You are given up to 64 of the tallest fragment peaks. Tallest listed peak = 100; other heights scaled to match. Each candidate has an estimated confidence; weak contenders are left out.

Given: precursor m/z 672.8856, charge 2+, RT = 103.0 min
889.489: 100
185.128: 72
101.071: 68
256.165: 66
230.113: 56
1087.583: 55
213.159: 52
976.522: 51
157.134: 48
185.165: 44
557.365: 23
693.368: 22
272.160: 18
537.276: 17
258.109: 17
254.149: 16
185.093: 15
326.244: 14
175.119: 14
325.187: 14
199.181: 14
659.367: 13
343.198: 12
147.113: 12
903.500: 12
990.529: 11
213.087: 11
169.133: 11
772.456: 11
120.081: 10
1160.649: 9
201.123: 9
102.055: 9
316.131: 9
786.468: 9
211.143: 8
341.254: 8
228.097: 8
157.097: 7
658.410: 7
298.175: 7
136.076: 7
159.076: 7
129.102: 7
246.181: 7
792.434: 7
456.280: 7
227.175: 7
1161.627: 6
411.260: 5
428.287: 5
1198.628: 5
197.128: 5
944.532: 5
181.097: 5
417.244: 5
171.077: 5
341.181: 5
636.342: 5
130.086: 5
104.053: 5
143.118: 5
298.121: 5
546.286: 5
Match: ALALSPVGVGAFSR
Certainty: very high, 99%
Modifications: none
Formula: C61H101N17O17
Mass error: +0.4 ppm
Intensity explained: 43%
Bond coverage: 9 of 13
Observed mass: 1343.757 Da
Residues the ladder does not order: A1-L2, G10-S13
Peak labels: 175.119: y1 | 537.276: y5 | 636.342: y6 | 693.368: y7 | 792.434: y8 | 889.489: y9 | 976.522: y10 | 1160.649: y12 | 185.128: b2 | 256.165: b3 | 456.280: b5 | 157.134: a2 | 428.287: a5 | 254.149: internal-PVG | 272.160: internal-ALS | 298.175: internal-LSP | 341.181: internal-SPVG | 120.081: imm. F

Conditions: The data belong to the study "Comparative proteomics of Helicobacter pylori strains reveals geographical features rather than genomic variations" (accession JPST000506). Recorded for this sample: organism: Helicobacter pylori. The protease here was trypsin.